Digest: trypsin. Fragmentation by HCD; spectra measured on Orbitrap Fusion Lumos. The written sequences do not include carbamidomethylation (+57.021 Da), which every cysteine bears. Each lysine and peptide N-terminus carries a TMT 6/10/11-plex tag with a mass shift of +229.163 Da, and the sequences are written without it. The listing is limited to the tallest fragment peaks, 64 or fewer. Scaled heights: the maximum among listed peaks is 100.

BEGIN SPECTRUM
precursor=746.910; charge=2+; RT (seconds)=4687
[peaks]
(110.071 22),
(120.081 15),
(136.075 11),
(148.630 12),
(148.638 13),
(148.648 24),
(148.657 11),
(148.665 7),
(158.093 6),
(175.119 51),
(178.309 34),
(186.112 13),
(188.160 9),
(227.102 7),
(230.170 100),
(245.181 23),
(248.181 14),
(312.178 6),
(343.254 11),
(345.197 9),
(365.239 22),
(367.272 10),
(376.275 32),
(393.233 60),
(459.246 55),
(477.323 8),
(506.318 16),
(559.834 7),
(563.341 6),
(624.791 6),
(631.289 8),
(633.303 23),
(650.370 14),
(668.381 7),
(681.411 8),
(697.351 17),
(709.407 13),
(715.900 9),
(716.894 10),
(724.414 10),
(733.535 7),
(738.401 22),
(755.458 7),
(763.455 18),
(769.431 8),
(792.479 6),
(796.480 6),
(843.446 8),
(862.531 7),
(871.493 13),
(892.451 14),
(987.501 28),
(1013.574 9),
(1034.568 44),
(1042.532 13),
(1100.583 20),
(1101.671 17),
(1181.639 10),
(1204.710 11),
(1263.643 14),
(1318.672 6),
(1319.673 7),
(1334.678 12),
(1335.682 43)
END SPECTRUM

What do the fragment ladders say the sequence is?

Neutral precursor mass: 1491.805 Da, from m/z 746.910 at charge 2+.

y-ion series, C-terminus onward, starting at 19.018 (water plus a proton):
y1 175.119: +156.101 = R
y2 312.178: +137.059 = H
y3 459.246: +147.068 = F
y5 631.289: +172.043 = possibly D + G
y7 843.446: +212.157 = possibly L/I + V
y9 987.501: +144.055 = possibly G + S
y10 1100.583: +113.082 = L/I
From: last y ion; to: whole peptide (MH+); difference: 392.23 = Y with the terminal +229.16

b series, N-terminal residue first, counted from a proton (1.007):
b1 393.233: +392.226 = Y with the terminal +229.16
b2 506.318: +113.085 = L/I
b3 563.341: +57.023 = G
b4 650.370: +87.029 = S
b5 763.455: +113.085 = L/I
b6 862.531: +99.076 = V
b8 1034.568: +172.037 = possibly D + G
b9 1181.639: +147.071 = F
Last b -> MH+ - H2O (whole peptide): 293.16 = possibly H + R

What the steps support is YLGSLV[172.037 Da]FHR; they leave the rest open. I and L are not distinguished.

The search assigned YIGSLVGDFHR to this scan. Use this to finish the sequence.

GD weighs 172.048, for the gap of 172.037.
Its calculated mass is 1491.804 Da, and the precursor gives 1491.805.

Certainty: high
Peaks accounted for: cleaved tag 230.170, b1 393.233, y3 459.246, y1 175.119, b8 1034.568, y9 987.501, imm(H) 110.071, parent-NH3(2+) 738.401, a1 365.239, y10 1100.583, b5 763.455, b2 506.318, imm(F) 120.081, b4 650.370, imm(Y) 136.075, b9 1181.639, y7 843.446, y5 631.289, b6 862.531, y2 312.178, y1-NH3 158.093, b3 563.341